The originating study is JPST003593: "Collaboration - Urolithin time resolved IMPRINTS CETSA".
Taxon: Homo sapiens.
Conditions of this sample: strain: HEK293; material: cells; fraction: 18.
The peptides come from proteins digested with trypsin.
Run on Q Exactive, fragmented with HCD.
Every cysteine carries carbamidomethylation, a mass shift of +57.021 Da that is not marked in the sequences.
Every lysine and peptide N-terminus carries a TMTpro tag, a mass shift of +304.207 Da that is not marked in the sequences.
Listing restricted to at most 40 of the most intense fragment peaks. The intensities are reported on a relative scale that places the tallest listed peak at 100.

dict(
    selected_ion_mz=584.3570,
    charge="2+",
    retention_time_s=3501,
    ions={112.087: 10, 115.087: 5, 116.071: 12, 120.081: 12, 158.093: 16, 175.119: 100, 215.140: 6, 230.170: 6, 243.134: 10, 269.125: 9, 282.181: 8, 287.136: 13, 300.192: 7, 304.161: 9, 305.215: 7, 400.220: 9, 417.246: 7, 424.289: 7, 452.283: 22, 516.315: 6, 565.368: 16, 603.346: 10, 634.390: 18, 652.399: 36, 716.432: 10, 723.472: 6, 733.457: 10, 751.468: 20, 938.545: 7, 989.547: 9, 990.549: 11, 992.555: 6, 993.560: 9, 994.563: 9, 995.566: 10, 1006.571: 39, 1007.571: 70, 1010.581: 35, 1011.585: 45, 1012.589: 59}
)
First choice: FLSVLER, probability 99%
PTMs: only the fixed ones; Calculated mass: 1166.6984 Da; Error: +0.9 ppm; Intensity explained: 52%; Bond coverage: 6 of 6; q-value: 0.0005; Protein match: Epoxide hydrolase 1 (EPHX1, P07099); Residues: 448-454; Organism: Homo sapiens; Measured neutral mass: 1166.699 Da
Fragment matches: 112.087: imm R-NH3, 120.081: imm F, 158.093: y1-NH3+, 175.119: y1+, 215.140: int LE-CO, 243.134: int LE, 282.181: int LSV-H2O, 287.136: y2-NH3+, 300.192: int LSV, 304.161: y2+, 305.215: tag ion, 400.220: y3-NH3+, 417.246: y3+, 424.289: a1+, 452.283: b1+, 516.315: y4+, 565.368: b2+, 603.346: y5+, 634.390: b3-H2O+, 652.399: b3+, 716.432: y6+, 723.472: a4+, 733.457: b4-H2O+, 751.468: b4+